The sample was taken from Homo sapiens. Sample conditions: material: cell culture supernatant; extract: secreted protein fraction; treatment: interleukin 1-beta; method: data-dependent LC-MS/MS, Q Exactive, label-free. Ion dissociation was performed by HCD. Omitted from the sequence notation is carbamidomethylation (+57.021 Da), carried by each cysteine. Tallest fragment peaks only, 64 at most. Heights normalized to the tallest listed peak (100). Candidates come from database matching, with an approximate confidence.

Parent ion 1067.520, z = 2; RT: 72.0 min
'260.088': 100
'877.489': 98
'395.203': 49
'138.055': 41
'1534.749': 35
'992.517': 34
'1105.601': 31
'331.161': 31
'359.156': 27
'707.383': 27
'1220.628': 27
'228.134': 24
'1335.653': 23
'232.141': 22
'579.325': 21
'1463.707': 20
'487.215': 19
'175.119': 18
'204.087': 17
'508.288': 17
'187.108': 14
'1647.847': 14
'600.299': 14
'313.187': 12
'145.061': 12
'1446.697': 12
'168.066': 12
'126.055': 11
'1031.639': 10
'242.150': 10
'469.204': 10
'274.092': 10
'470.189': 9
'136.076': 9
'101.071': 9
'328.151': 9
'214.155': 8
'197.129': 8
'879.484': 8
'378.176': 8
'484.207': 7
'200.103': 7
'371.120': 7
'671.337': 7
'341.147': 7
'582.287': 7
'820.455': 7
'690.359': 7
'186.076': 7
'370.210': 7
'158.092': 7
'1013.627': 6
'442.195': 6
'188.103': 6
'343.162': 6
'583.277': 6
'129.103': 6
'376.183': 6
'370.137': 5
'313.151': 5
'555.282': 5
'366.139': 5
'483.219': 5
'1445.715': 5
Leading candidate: SGDVQLAQDDIDGIQAIYGR, probability 0.99
Elemental formula: C90H144N26O34; Theoretical neutral mass: 2133.0338 Da; Share of listed intensity explained: 78%; Backbone bonds with an ion: 17 of 19; From protein: Interstitial collagenase (MMP1, P03956); Position in protein: 243-262; Residues whose order the peaks leave open: S1-G2, G13-I14
Fragment annotation: 175.12 -> y1, 232.14 -> y2, 395.20 -> y3, 508.29 -> y4, 579.33 -> y5, 707.38 -> y6, 877.49 -> y8, 992.52 -> y9, 1105.60 -> y10, 1220.63 -> y11, 1335.65 -> y12, 1463.71 -> y13, 1534.75 -> y14, 1647.85 -> y15, 145.06 -> b2, 260.09 -> b3, 359.16 -> b4, 487.22 -> b5, 600.30 -> b6, 671.34 -> b7, 158.09 -> y1-NH3, 378.18 -> y3-NH3, 690.36 -> y6-NH3, 1446.70 -> y13-NH3, 341.15 -> b4-H2O, 469.20 -> b5-H2O, 470.19 -> b5-NH3, 582.29 -> b6-H2O, 583.28 -> b6-NH3, 331.16 -> a4, 200.10 -> internal AQ, 214.16 -> internal QL-CO, 228.13 -> internal VQ, 242.15 -> internal QL, 313.19 -> internal QLA, 343.16 -> internal DVQ, 370.21 -> internal GIQA, 101.07 -> immonium Q, 136.08 -> immonium Y